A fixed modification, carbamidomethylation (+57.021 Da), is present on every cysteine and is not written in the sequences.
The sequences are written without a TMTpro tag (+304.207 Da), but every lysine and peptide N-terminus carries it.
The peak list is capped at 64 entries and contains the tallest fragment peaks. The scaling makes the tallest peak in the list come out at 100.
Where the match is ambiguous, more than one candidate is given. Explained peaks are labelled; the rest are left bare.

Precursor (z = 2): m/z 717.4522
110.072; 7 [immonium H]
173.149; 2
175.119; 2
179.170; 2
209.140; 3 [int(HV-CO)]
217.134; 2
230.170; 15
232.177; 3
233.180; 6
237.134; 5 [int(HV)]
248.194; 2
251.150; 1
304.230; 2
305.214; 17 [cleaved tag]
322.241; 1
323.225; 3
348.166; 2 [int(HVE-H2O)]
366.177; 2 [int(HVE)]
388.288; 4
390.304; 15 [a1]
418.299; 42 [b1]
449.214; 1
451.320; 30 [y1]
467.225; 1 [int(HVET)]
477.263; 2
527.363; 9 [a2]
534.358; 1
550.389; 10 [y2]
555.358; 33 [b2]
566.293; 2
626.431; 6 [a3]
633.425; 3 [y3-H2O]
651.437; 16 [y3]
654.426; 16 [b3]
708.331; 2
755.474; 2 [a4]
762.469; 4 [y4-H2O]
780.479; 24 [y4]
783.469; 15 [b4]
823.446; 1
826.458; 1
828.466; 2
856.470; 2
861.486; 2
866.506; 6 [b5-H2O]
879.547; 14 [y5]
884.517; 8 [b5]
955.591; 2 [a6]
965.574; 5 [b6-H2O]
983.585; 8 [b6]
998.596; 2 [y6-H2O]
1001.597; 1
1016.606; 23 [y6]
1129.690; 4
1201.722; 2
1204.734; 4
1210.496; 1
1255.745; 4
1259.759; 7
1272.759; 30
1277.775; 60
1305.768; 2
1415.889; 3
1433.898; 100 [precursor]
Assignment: LHVETVK
Posterior probability: 0.99
PTMs: only the fixed ones | Chemical formula: C53[13C]14H114N12[15N]4O17 | Intensity explained: 71% | Backbone bonds with an ion: 6 of 6 | Protein match: Titin (TTN, A0A9F5I8Y1) | Taxon: Python bivittatus

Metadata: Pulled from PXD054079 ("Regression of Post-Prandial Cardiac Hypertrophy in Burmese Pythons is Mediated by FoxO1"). Organism of origin: Python bivittatus. Digestion was done with trypsin. Spectrometer: Q Exactive HF-X. These are deconvoluted peaks, so an ion of higher charge, the precursor included, can appear at its 1+ m/z.